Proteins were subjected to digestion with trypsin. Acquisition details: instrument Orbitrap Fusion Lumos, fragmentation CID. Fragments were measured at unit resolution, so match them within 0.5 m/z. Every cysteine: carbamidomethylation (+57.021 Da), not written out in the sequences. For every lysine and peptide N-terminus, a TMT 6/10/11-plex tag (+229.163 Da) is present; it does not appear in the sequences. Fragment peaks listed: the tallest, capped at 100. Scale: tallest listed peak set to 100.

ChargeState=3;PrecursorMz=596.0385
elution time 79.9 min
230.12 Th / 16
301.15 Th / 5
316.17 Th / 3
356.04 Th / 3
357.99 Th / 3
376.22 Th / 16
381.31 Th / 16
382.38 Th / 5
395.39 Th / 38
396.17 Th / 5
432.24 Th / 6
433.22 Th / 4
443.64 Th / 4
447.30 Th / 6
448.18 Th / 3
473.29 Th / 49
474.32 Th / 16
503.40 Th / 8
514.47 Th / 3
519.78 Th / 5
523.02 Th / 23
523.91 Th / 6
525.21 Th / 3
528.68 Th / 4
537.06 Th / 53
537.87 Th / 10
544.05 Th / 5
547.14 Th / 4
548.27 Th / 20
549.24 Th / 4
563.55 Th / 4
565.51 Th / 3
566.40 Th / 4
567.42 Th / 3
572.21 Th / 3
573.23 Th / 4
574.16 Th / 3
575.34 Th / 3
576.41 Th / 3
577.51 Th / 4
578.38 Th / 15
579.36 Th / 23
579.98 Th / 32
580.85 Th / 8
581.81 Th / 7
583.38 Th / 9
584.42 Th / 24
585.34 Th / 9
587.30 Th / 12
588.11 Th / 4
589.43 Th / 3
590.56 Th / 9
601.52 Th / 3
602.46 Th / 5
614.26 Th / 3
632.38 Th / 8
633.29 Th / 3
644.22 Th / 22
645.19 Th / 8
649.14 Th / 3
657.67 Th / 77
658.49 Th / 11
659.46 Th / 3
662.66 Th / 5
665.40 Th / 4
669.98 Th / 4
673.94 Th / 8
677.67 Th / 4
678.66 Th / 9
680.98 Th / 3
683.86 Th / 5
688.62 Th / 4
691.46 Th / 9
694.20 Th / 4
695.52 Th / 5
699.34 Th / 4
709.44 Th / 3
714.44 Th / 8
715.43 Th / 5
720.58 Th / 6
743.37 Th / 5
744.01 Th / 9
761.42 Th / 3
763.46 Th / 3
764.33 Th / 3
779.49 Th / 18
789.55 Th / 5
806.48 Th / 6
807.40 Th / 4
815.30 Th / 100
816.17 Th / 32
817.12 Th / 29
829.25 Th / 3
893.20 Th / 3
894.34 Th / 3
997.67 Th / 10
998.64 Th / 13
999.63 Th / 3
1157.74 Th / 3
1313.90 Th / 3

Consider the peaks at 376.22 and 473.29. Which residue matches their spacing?
Subtraction gives 97.07, which matches the residue mass of proline (P) (97.05).

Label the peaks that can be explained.
376.22 [y1], 473.29 [y2], 714.44 [y4], 997.67 [y6], 432.24 [b2], 789.55 [b3], 395.39 [b3²⁺], 537.06 [b5²⁺], 657.67 [b7²⁺], 583.38 [y3-H2O], 584.42 [b6-H2O²⁺ or y3-NH3], 474.32 [y2 iso1]

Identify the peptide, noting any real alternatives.
1) AMKPWIQPK: 0.99

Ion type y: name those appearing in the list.
y1, y2, y4 and y6.

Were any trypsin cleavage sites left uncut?
Zero.